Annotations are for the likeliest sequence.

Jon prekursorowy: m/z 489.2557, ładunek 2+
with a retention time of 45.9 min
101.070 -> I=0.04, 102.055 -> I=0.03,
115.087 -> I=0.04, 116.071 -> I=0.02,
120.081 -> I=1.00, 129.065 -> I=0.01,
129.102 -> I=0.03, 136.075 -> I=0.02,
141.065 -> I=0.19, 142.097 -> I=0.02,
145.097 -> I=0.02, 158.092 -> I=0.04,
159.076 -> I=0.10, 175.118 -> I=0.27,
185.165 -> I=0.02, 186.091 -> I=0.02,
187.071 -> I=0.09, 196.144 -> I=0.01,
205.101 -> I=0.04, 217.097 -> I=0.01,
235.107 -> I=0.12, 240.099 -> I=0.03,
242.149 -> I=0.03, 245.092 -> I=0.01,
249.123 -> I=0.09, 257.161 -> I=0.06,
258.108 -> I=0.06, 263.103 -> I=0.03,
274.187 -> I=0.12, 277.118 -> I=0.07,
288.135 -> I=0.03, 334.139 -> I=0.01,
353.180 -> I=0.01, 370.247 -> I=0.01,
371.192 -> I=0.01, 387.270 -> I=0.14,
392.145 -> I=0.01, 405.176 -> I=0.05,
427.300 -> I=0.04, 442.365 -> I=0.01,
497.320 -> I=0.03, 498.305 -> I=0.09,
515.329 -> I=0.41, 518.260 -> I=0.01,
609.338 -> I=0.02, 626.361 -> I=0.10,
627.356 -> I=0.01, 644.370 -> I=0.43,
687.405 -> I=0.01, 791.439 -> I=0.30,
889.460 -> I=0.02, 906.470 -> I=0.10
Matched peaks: 175.12: y1, 274.19: y2, 387.27: y3, 515.33: y4, 644.37: y5, 791.44: y6, 906.47: y7, 187.07: b2, 334.14: b3, 158.09: y1-NH3, 257.16: y2-NH3, 370.25: y3-NH3, 497.32: y4-H2O, 498.31: y4-NH3, 626.36: y5-H2O, 159.08: a2, 235.11: internal-DF-CO, 240.10: internal-EQ-H2O, 242.15: internal-QI, 249.12: internal-FE-CO, 258.11: internal-EQ, 263.10: internal-DF, 277.12: internal-FE, 353.18: internal-EQI-H2O, 371.19: internal-EQI, 392.15: internal-DFE, 405.18: internal-FEQ, 518.26: internal-FEQI, 101.07: Imm-Q, 102.06: Imm-E, 120.08: Imm-F
Best candidate: ADFEQIVR, probability 99%
Modified residues: none; Molecular formula: C43H68N12O14; Calculated mass: 976.4978 Da; Precursor mass error: -1.0 ppm; Bond coverage: 7 of 7; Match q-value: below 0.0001; From protein: Extracellular solute-binding protein (HMPREF9195_01649, A0AA87TEN7); Residues: 352-359; Precursor neutral mass: 976.497 Da

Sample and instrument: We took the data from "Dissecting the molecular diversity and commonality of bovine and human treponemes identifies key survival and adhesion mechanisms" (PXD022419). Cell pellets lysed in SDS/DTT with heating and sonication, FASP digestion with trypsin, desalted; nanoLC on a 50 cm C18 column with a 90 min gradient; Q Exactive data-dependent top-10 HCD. The sample: material: cell pellet. Cleaved with trypsin. What were the spectra measured on? Q Exactive.